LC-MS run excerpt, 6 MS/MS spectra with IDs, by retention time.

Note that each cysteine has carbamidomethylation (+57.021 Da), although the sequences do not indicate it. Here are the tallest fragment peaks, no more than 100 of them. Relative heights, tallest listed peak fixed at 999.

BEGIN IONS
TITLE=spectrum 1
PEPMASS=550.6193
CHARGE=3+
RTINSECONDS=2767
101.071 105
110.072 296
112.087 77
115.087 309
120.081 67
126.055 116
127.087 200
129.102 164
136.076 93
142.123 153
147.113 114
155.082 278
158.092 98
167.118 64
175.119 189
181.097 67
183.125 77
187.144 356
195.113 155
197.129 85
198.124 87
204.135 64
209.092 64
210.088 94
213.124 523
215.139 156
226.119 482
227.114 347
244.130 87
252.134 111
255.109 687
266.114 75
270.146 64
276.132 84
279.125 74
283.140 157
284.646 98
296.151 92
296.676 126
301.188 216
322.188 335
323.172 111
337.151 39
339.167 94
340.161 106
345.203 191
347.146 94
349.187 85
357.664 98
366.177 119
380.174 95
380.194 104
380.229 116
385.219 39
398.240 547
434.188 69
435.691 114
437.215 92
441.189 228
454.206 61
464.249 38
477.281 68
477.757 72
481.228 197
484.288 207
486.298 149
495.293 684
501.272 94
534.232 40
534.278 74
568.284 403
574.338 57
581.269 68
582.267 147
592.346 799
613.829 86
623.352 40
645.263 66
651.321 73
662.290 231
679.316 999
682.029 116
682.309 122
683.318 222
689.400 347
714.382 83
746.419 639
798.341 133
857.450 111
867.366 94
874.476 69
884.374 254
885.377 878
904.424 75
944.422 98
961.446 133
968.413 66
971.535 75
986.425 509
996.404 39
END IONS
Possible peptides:
1) PPQGGNQPQGPPPPPGK (prob. 99%)
Mass error: +2.4 ppm; Bond coverage: 14 of 16; Precursor neutral mass: 1648.836 Da
Fragment annotation:
imm. Q: 101.071
y1-H2O: 129.102
y1: 147.113
a2: 167.118
b2: 195.113
y2: 204.135
internal GPP: 252.134
internal PQG: 283.140
y6^2+: 296.676
y3: 301.188
b3: 323.172
internal NQP: 340.161
y7^2+: 345.203
internal GPPP: 349.187
b4: 380.194
y4-H2O: 380.229
y4: 398.240
b5: 437.215
internal PQGGN: 454.206
y10-NH3^2+: 477.757
y5: 495.293
b6-NH3: 534.232
internal PQGGNQ: 582.267
y6: 592.346
a7: 651.321
b7-NH3: 662.290
b7: 679.316
y7: 689.400
y8: 746.419
y9-NH3: 857.450
y9: 874.476
b9: 904.424
b10-NH3: 944.422
b10: 961.446
y10: 971.535

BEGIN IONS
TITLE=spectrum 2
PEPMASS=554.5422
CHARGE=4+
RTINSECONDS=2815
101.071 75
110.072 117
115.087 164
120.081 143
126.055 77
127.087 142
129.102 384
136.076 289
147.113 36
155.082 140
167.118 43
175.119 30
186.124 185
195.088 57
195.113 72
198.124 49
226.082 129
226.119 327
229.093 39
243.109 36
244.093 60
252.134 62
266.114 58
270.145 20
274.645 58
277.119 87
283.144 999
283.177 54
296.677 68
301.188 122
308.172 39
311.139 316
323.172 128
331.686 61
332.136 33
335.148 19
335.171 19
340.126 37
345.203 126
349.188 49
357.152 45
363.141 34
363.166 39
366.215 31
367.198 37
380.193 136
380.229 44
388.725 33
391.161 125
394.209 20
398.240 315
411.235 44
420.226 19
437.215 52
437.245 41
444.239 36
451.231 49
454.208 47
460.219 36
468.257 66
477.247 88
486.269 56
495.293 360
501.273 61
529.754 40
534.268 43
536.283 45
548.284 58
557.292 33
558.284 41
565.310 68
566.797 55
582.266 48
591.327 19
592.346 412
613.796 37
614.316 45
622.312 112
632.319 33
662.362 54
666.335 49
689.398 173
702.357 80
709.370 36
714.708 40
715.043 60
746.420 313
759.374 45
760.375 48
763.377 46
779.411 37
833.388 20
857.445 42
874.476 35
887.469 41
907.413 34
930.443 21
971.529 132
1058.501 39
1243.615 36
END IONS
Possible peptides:
1) GKPQGPPPQGGNQPQGPPPPPGK with an M+1 precursor (prob. 90%)
Bond coverage: 17 of 22; Precursor neutral mass: 2214.140 Da (M+1 peak)
Fragment annotation:
imm. Q: 101.071
internal GP-CO: 127.087
y1-H2O: 129.102
y1: 147.113
internal GP: 155.082
internal PP-CO: 167.118
b2: 186.124
internal PP: 195.113
b5-NH3^2+: 226.119
internal GGN: 229.093
internal NQ: 243.109
internal GPP: 252.134
b6-NH3^2+: 274.645
b3: 283.177
y6^2+: 296.677
y3: 301.188
b7-NH3^2+: 323.172
b7^2+: 331.686
y7^2+: 345.203
internal GPPP: 349.188
internal QGGN: 357.152
internal PQGP: 380.193
y4-H2O: 380.229
b4-NH3: 394.209
y4: 398.240
b4: 411.235
internal PPPQ: 420.226
internal PPQGG: 437.215
b9^2+: 444.239
b5-NH3: 451.231
internal PQGGN: 454.208
b5: 468.257
internal PQGPP: 477.247
y10^2+: 486.269
y5: 495.293
internal PPPQGG: 534.268
b6-NH3: 548.284
b12^2+: 558.284
b6: 565.310
internal PQGGNQ: 582.266
y6: 592.346
b13-NH3^2+: 613.796
b13^2+: 622.312
b7: 662.362
y7: 689.398
y8: 746.420
b16^2+: 763.377
y9-NH3: 857.445
y9: 874.476
b9: 887.469
y10: 971.529
b13: 1243.615

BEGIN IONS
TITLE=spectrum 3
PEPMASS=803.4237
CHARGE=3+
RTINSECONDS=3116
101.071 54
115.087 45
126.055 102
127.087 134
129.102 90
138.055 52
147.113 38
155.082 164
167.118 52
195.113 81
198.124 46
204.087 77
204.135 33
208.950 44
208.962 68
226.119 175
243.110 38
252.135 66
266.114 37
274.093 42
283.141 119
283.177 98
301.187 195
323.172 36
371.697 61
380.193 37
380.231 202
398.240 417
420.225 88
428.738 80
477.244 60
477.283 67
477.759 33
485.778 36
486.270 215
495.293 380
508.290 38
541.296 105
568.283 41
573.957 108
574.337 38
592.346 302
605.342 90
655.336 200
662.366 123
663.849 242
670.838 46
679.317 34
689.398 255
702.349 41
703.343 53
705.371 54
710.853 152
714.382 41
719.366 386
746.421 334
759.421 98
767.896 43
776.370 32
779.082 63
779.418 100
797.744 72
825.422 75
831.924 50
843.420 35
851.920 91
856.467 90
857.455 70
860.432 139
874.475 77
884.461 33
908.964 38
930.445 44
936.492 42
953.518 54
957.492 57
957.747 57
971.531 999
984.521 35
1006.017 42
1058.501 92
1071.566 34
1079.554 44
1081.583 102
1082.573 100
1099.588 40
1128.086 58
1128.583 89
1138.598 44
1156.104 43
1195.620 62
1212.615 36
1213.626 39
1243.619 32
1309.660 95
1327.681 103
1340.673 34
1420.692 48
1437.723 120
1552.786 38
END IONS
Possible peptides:
1) PPGKPQGPPPQGGNQPQGPPPPPGK (prob. 99%)
Mass error: +4.0 ppm; Bond coverage: 24 of 24; Precursor neutral mass: 2407.249 Da
Fragment annotation:
imm. Q: 101.071
internal PG-CO: 127.087
y1-H2O: 129.102
y1: 147.113
internal PG: 155.082
a2: 167.118
b2: 195.113
internal PQ-CO: 198.124
y2: 204.135
internal PQ: 226.119
internal NQ: 243.110
b3: 252.135
internal PQG: 283.141
y3-H2O: 283.177
y3: 301.187
b7-NH3^2+: 323.172
b8-NH3^2+: 371.697
internal PQGP: 380.193
b4: 380.231
y4: 398.240
b9-NH3^2+: 420.225
b9^2+: 428.738
internal PQGPP: 477.244
b5: 477.283
y10-NH3^2+: 477.759
y10^2+: 486.270
y5: 495.293
internal PGKPQ: 508.290
b11^2+: 541.296
y6: 592.346
b6: 605.342
b14^2+: 655.336
b7: 662.366
y7: 689.398
b15-NH3^2+: 710.853
b15^2+: 719.366
y8: 746.421
b8: 759.421
b16^2+: 767.896
prec-NH3^3+: 797.744
y17^2+: 825.422
b17^2+: 831.924
b18-NH3^2+: 851.920
b9: 856.467
y9-NH3: 857.455
b18^2+: 860.432
y9: 874.475
b19^2+: 908.964
b10-NH3: 936.492
b10: 953.518
b20^2+: 957.492
y10: 971.531
b21^2+: 1006.017
b11: 1081.583
y11-NH3: 1082.573
y11: 1099.588
b12: 1138.598
y24^2+: 1156.104
b13: 1195.620
y12: 1213.626
b14: 1309.660
y14: 1327.681
b15-NH3: 1420.692
b15: 1437.723
y16: 1552.786

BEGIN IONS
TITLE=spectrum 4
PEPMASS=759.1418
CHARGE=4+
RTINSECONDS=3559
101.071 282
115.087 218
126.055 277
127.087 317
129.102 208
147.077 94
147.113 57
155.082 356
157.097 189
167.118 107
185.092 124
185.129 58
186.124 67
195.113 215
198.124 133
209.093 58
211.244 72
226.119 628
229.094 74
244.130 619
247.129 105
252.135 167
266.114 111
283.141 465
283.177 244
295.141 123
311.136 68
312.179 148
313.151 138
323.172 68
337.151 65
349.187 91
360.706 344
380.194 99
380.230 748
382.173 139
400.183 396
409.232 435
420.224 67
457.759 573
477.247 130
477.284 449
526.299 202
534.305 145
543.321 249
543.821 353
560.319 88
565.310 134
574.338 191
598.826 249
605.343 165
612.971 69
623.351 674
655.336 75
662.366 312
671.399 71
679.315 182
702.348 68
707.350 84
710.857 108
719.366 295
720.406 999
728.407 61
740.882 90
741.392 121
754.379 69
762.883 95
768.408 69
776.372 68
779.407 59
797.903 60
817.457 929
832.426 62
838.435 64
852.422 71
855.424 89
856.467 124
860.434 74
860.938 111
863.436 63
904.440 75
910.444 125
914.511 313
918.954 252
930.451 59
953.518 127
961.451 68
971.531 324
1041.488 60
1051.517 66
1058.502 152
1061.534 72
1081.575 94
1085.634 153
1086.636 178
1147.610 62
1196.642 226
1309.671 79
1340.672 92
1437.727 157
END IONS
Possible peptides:
1) SPQSPPGKPQGPPPQGGNQPQGPPPPPGKPQ with an M+1 precursor (prob. 90%)
Bond coverage: 16 of 30; Organism: Homo sapiens; Precursor neutral mass: 3032.538 Da (M+1 peak)
Fragment annotation:
imm. Q: 101.071
internal PG-CO: 127.087
y1: 147.077
internal PG: 155.082
a2: 157.097
internal PP-CO: 167.118
b2: 185.092
internal GK: 186.124
internal PP: 195.113
y2-H2O: 226.119
internal GGN: 229.094
y2: 244.130
internal PPG: 252.135
internal PQG: 283.141
internal PGK: 283.177
b3-H2O: 295.141
y6^2+: 312.179
b3: 313.151
internal PPQ: 323.172
internal GPPP: 349.187
y7^2+: 360.706
internal PQGP: 380.194
internal PPGK: 380.230
b4-H2O: 382.173
b4: 400.183
y8^2+: 409.232
internal PPPQ: 420.224
y9^2+: 457.759
internal PQGPP: 477.247
internal PPGKP: 477.284
y5: 526.299
internal PGKPQG: 565.310
internal PPPPGK: 574.338
y12^2+: 598.826
internal PPGKPQ: 605.343
y6: 623.351
y7: 720.406
b15^2+: 740.882
b8: 779.407
b17^2+: 797.903
y8: 817.457
b19-NH3^2+: 910.444
y9: 914.511
b19^2+: 918.954
y10: 971.531
b22-NH3^2+: 1051.517
b11: 1061.534
y12: 1196.642

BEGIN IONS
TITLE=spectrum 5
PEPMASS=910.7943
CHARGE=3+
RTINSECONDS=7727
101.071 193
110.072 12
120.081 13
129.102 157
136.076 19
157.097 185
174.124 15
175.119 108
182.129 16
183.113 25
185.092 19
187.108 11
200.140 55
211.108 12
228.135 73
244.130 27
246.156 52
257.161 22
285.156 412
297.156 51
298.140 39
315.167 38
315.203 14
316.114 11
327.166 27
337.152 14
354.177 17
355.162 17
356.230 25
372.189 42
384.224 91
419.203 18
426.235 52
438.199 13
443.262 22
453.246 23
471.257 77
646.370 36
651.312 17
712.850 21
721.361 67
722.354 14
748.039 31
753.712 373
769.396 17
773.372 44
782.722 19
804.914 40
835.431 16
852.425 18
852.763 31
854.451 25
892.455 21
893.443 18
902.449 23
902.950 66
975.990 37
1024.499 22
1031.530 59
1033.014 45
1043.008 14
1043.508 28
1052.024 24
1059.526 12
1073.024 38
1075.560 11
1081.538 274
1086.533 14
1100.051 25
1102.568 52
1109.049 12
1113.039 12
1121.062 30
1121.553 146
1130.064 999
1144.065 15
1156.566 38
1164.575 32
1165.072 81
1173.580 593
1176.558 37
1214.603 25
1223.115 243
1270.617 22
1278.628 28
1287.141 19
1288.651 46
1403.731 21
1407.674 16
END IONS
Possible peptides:
1) GVQVSPPNENVAIHNPFRPWWER with an M+1 precursor (prob. 90%)
Bond coverage: 13 of 22; Precursor neutral mass: 2729.361 Da (M+1 peak)
Fragment annotation:
imm. Q: 101.071
imm. H: 110.072
imm. F: 120.081
a2: 129.102
b2: 157.097
y1: 175.119
internal SP: 185.092
internal VS: 187.108
internal VQ-CO: 200.140
internal VQ: 228.135
a3: 257.161
b3: 285.156
internal QVS-H2O: 297.156
internal QVS: 315.167
a4: 356.230
b4: 384.224
internal PPNE: 438.199
a5: 443.262
b5-H2O: 453.246
b5: 471.257
internal PPNENV: 651.312
y10^2+: 712.850
y11^2+: 769.396
y5: 773.372
y12^2+: 804.914
y13^2+: 854.451
y14-NH3^2+: 902.950
y15^2+: 975.990
y16-NH3^2+: 1024.499
y16^2+: 1033.014
y7-NH3: 1059.526
y17-NH3^2+: 1073.024
y17^2+: 1081.538
y18-H2O^2+: 1121.062
b11: 1121.553
y18^2+: 1130.064
y8-NH3: 1156.566
y19-H2O^2+: 1164.575
y19-NH3^2+: 1165.072
y20-NH3^2+: 1214.603
y20^2+: 1223.115
y9-NH3: 1270.617
y21-NH3^2+: 1278.628
y21^2+: 1287.141
b13-NH3: 1288.651
y10-NH3: 1407.674

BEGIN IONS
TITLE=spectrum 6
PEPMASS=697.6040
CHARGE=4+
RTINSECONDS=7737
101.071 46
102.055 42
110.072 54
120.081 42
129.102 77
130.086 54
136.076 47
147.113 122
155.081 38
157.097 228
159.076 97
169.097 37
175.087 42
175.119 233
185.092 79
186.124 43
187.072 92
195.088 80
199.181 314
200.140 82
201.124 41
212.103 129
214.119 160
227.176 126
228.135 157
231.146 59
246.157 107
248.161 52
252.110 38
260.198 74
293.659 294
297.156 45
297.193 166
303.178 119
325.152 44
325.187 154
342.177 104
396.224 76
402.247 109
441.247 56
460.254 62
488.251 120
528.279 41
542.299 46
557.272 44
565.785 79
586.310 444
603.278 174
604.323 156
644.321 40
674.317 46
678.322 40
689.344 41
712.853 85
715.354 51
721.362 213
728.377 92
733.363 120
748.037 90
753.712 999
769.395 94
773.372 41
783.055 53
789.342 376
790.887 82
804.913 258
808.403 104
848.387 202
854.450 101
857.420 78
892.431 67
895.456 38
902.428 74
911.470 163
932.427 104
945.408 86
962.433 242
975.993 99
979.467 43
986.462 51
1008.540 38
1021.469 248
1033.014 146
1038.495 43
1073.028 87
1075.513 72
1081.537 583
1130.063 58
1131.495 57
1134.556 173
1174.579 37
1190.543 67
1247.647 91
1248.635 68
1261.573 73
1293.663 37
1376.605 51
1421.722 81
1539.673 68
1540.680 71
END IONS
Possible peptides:
1) GGVQVSPPNENVAIHNPFRPWWER with an M+1 precursor (prob. 90%)
Bond coverage: 15 of 23; Precursor neutral mass: 2786.387 Da (M+1 peak)
Fragment annotation:
imm. Q: 101.071
imm. E: 102.055
imm. H: 110.072
imm. F: 120.081
y1: 175.119
a3: 186.124
b3: 214.119
b4-NH3: 325.152
b4: 342.177
b5: 441.247
b6: 528.279
y9^2+: 644.321
y10^2+: 712.853
y17^3+: 721.362
y18^3+: 753.712
y11^2+: 769.395
y5: 773.372
y12^2+: 804.913
y13^2+: 854.450
y14^2+: 911.470
y15^2+: 975.993
y16^2+: 1033.014
y17-NH3^2+: 1073.028
y17^2+: 1081.537
y18^2+: 1130.063

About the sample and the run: The biological source of the sample is Homo sapiens. The sample: material: stimulated saliva; extract: LysC and trypsin digest; method: nano-LC C18 reversed phase, Q Exactive HF, top12 DDA HCD. Fragmentation: HCD.